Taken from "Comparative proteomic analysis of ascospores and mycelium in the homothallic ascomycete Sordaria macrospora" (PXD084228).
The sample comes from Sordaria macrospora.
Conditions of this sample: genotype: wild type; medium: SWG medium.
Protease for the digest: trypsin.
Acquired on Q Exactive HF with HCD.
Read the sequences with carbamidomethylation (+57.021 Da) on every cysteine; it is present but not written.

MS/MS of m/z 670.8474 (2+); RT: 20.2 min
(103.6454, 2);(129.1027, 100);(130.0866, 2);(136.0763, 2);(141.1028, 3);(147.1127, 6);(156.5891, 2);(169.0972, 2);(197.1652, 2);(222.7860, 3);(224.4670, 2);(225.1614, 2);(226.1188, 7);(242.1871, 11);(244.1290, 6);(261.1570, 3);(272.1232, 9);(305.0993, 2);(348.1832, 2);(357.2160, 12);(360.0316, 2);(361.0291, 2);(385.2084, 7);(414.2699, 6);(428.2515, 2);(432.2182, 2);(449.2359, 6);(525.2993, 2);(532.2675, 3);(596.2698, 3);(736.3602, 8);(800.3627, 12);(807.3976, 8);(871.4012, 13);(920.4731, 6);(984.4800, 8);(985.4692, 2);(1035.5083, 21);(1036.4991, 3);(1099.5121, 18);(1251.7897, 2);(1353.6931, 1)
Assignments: [(129.10, "y1-H2O"), (130.09, "y1-NH3"), (147.11, "y1"), (225.16, "b2-NH3"), (242.19, "b2"), (244.13, "y2-NH3"), (261.16, "y2"), (348.18, "y3"), (357.22, "b3"), (428.25, "internal KDLA"), (449.24, "y4"), (532.27, "b10-NH3^2"), (596.27, "y5"), (736.36, "y7-CH4SO"), (800.36, "y7"), (807.40, "y8-CH4SO"), (871.40, "y8"), (984.48, "y9"), (1035.51, "y10-CH4SO"), (1099.51, "y10")]
ID: IKDLAGFM[Oxidation]TSNK
Confidence in the match: confident, 99%
PTMs: oxidation on M8 | Elemental formula: C58H97N15O19S | Calculated mass: 1339.6806 Da | Matched intensity: 78% | Bonds covered: 9 of 11 | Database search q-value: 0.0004 | Protein's organism: Sordaria macrospora | Measured neutral mass: 1339.680 Da | Order not shown by the fragments: I1-K2, G6-F7